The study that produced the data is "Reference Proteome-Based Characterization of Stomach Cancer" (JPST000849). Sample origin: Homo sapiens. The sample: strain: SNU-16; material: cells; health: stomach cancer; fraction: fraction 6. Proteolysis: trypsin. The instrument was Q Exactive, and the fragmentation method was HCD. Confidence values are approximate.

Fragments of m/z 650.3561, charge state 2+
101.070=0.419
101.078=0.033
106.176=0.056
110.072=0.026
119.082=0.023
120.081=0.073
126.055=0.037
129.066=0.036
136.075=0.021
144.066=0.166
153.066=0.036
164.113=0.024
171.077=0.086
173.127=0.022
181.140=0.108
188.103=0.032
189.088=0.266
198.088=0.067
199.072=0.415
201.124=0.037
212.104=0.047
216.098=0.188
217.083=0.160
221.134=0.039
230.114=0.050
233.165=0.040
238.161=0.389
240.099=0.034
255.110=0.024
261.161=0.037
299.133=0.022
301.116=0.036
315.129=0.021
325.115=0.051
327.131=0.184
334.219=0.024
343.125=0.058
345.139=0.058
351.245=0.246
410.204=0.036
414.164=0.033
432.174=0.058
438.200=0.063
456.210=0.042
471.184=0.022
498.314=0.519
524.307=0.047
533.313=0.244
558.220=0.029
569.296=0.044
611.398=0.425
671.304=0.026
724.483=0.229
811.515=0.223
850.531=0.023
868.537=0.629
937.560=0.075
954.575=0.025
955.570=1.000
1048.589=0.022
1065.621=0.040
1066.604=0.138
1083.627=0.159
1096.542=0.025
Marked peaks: 181.140 = y1+, 238.161 = y2+, 351.245 = y3+, 498.314 = y4+, 611.398 = y5+, 724.483 = y6+, 811.515 = y7+, 868.537 = y8+, 955.570 = y9+, 1083.627 = y10+, 217.083 = b2+, 345.139 = b3+, 432.174 = b4+, 164.113 = y1-NH3+, 221.134 = y2-NH3+, 334.219 = y3-NH3+, 850.531 = y8-H2O+, 937.560 = y9-H2O+, 1065.621 = y10-H2O+, 1066.604 = y10-NH3+, 533.313 = y10-H2O++, 199.072 = b2-H2O+, 327.131 = b3-H2O+, 414.164 = b4-H2O+, 471.184 = b5-H2O+, 558.220 = b6-H2O+, 671.304 = b7-H2O+, 189.088 = a2+, 173.127 = internal SL-CO, 188.103 = internal QS-CO, 198.088 = internal QS-H2O, 201.124 = internal SL, 212.104 = internal TQ-H2O, 216.098 = internal QS, 230.114 = internal TQ, 233.165 = internal LF-CO, 261.161 = internal LF, 101.070 = immonium Q, 120.081 = immonium F
Candidate: DTQSGSLLFIGR[Label:13C(6)] (confidence 0.99)
Modifications: a heavy SILAC label on R12; Elemental formula: C50[13C]6H92N16O19; Precursor error: +3.9 ppm; Share of listed intensity explained: 86%; Bond coverage: 10 of 11; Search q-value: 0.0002; Protein: Serpin H1 (SERPINH1, P50454); Organism: Homo sapiens; Observed mass: 1298.698 Da; Residues the ladder does not order: D1-T2